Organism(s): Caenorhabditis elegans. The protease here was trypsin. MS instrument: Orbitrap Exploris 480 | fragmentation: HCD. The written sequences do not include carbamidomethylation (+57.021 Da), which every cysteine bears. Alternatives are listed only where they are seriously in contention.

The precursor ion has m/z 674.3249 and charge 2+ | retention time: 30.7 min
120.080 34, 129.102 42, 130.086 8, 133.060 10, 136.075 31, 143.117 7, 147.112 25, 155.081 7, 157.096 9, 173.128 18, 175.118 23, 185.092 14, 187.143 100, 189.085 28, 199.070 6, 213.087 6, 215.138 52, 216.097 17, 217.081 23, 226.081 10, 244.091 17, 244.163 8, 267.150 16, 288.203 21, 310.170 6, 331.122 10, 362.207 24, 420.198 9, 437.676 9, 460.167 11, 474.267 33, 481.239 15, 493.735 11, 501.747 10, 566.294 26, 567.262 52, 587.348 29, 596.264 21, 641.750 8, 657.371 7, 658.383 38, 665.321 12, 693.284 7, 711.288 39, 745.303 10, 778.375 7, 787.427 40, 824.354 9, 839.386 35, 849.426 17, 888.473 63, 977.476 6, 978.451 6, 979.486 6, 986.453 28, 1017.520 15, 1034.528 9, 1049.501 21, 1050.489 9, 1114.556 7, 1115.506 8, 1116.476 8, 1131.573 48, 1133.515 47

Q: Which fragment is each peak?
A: 175.118 [y1 +R] | 288.203 [y2 +L] | 474.267 [y4 +GE] | 587.348 [y5 +L] | 658.383 [y6 +A] | 787.427 [y7 +E] | 888.473 [y8 +T] | 1017.520 [y9 +E] | 1131.573 [y10 +N] | 566.294 [y10^2] | 217.081 [b2 +SE] | 331.122 [b3 +N] | 460.167 [b4 +E] | 199.070 [b2-H2O] | 189.085 [a2] | 665.321 [prec-H2O^2]

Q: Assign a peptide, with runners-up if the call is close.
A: SENETEALGELR
Chance of being right: 99%
Lower-ranked matches: none

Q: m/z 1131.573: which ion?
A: It is y10 at m/z 1131.573: the last 10 residues (NETEALGELR), charge 1+.

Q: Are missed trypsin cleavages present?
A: No missed cleavages.

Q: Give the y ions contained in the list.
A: y1, y2, y4, y5, y6, y7, y8, y9 and y10.

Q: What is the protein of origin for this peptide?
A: Guanyl-specific ribonuclease pgl-1 (pgl-1, Q9TZQ3), residues 400 to 411.